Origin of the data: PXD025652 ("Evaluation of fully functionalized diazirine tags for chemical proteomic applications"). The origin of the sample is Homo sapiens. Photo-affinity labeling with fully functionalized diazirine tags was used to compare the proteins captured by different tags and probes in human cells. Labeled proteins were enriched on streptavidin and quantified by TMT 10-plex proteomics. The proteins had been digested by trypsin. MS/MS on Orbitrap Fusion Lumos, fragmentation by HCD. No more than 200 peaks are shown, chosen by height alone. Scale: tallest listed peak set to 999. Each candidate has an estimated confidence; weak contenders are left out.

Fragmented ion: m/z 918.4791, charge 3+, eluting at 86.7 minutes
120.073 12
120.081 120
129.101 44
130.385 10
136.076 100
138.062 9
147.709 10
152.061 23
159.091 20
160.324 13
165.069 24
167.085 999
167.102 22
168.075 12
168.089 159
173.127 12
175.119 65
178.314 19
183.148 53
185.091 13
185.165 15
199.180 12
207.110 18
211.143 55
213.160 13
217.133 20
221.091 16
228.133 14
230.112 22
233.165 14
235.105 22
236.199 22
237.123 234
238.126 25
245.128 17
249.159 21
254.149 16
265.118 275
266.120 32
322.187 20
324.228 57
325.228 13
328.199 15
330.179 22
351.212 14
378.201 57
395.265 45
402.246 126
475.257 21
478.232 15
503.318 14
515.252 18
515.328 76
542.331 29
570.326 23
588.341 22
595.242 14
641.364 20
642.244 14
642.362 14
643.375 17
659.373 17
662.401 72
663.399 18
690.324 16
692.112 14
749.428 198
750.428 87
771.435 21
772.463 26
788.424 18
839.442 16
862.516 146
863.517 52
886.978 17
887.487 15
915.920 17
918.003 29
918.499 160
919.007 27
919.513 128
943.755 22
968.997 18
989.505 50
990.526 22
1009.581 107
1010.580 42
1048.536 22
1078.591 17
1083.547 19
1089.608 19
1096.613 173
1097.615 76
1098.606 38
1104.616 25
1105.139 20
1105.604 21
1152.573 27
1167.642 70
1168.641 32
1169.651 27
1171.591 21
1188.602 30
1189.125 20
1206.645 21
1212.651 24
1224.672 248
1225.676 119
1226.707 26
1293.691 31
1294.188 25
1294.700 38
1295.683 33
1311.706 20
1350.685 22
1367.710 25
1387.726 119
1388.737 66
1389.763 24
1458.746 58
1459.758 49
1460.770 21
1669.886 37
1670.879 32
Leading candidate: TYIPILAFTQM[Oxidation]AYGASFLSFLGGIR
Match confidence: 98%
Next best: none found
Matched intensity: 54%; Bonds covered: 17 of 24; Protein's organism: Homo sapiens; Precursor neutral mass: 2752.415 Da
Identified fragments:
* 120.081 = immonium F
* 136.076 = immonium Y
* 175.119 = y1
* 183.148 = internal-IP-CO
* 211.143 = internal-IP
* 221.091 = internal-YG
* 228.133 = internal-LGG
* 230.112 = internal-TQ
* 235.105 = internal-AY
* 237.123 = a2
* 238.126 = a2 M+1
* 265.118 = b2
* 266.120 = b2 M+1
* 324.228 = internal-IPI
* 328.199 = y3-NH3
* 378.201 = b3
* 395.265 = internal-PILA
* 402.246 = y4
* 475.257 = b4
* 515.328 = y5
* 542.331 = internal-PILAF
* 570.326 = b5-H2O
* 588.341 = b5
* 662.401 = y6
* 663.399 = y6 M+1
* 749.428 = y7
* 750.428 = y7 M+1
* 772.463 = b7
* 862.516 = y8
* 863.517 = y8 M+1
* 1009.581 = y9
* 1010.580 = y9 M+1
* 1078.591 = y10-H2O
* 1083.547 = y20^2
* 1096.613 = y10
* 1097.615 = y10 M+1
* 1167.642 = y11
* 1168.641 = y11 M+1
* 1169.651 = y11 M+2
* 1188.602 = y22^2
* 1206.645 = y12-H2O
* 1224.672 = y12
* 1225.676 = y12 M+1
* 1295.683 = b11
* 1387.726 = y13
* 1388.737 = y13 M+1
* 1458.746 = y14
* 1459.758 = y14 M+1
* 1460.770 = y14 M+2